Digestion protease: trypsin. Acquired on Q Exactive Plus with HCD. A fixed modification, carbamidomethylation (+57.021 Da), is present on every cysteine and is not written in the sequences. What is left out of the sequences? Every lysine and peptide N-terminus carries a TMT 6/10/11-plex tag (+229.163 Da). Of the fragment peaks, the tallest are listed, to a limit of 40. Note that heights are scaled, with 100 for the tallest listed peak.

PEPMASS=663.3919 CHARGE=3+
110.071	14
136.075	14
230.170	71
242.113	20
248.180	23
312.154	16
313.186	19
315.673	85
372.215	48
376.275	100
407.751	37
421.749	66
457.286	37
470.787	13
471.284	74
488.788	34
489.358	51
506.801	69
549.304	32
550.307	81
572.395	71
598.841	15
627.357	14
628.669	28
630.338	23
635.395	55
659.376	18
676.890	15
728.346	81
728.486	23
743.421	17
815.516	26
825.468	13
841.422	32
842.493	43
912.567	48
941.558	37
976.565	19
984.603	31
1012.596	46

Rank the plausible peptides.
{"REDLVVAPSGVM(+15.99)LK": "near certain"}

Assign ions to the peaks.
m/z 376.275: y1+
m/z 489.358: y2+
m/z 976.565: y7+
m/z 488.788: y7++
m/z 630.338: b3+
m/z 315.673: b3++
m/z 743.421: b4+
m/z 372.215: b4++
m/z 842.493: b5+
m/z 421.749: b5++
m/z 941.558: b6+
m/z 471.284: b6++
m/z 1012.596: b7+
m/z 506.801: b7++
m/z 598.841: b9++
m/z 627.357: b10++
m/z 676.890: b11++
m/z 572.395: y3-CH4SO+
m/z 728.486: y5-CH4SO+
m/z 815.516: y6-CH4SO+
m/z 912.567: y7-CH4SO+
m/z 825.468: b5-NH3+
m/z 984.603: a7+
m/z 242.113: int PSG
m/z 230.170: tag ion